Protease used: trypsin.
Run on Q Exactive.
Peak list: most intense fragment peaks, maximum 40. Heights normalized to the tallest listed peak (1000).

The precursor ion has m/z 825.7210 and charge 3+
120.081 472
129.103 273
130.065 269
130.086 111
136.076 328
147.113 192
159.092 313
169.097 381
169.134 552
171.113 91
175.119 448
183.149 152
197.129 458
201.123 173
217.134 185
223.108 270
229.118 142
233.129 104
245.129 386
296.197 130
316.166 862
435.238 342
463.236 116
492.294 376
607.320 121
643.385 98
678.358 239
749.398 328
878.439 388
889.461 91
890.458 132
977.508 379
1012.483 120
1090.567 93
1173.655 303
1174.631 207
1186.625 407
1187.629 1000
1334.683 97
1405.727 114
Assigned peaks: 120.081 is imm F, 136.076 is imm Y, 159.092 is imm W, 175.119 is y1, 223.108 is a2, 296.197 is internal-PVV, 492.294 is y4, 607.320 is y5, 678.358 is y6, 749.398 is y7, 878.439 is y8, 977.508 is y9
Putative IDs:
1. SYNDKYESWEPVVEAADGFLR [90%]
Mods: none
Elemental formula: C112H159N27O37
Mass error: +0.9 ppm
Cleavages seen: 7 of 20
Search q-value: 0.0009
Neutral mass: 2474.141 Da